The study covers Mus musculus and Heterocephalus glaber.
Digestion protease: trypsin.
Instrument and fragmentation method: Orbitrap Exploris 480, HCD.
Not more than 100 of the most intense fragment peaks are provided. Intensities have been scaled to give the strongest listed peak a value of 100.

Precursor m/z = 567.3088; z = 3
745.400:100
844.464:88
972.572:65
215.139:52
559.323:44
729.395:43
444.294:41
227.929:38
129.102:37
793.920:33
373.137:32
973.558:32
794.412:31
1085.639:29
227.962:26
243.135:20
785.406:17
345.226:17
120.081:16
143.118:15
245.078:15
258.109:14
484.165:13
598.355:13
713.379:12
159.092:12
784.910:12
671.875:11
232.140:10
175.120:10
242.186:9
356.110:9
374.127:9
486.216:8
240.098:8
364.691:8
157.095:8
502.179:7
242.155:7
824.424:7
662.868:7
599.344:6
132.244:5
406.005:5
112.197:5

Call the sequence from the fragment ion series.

Precursor m/z = 567.3088, charge = 3+, neutral mass = 1698.905 Da.

y ladder, read from the C-terminal end, beginning with water plus a proton (19.018):
y1 175.120: +156.102 = R
y2 232.140: +57.020 = G
y3 345.226: +113.086 = L/I
y4 444.294: +99.068 = V
y5 559.323: +115.029 = D
y6 745.400: +186.077 = W
y7 844.464: +99.064 = V
y8 972.572: +128.108 = K
y9 1085.639: +113.067 = L/I
Going from the last y ion to the whole peptide (MH+): 614.27 = a stretch that the mass alone does not identify

Putting the steps together: <614.27>LKVWDVLGR. This is not a full sequence. Mass does not tell L from I, so L stands for either.

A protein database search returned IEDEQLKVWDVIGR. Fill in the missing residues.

614.27: IEDEQ, 614.255 by calculation
Total: 1698.894 Da calculated, 1698.905 Da from the precursor.

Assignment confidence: confident, 99%
Annotated peaks:
175.120,y1
232.140,y2
345.226,y3
444.294,y4
559.323,y5
745.400,y6
844.464,y7
972.572,y8
1085.639,y9
671.875,y11(2+)
729.395,y12(2+)
793.920,y13(2+)
243.135,b2
364.691,y6-NH3(2+)
598.355,y10-H2O(2+)
662.868,y11-H2O(2+)
784.910,y13-H2O(2+)
785.406,y13-NH3(2+)
215.139,a2
240.098,int(EQ-H2O)
242.186,int(LK)
245.078,int(ED)
258.109,int(EQ)
373.137,int(DEQ)
502.179,int(EDEQ)
159.092,imm W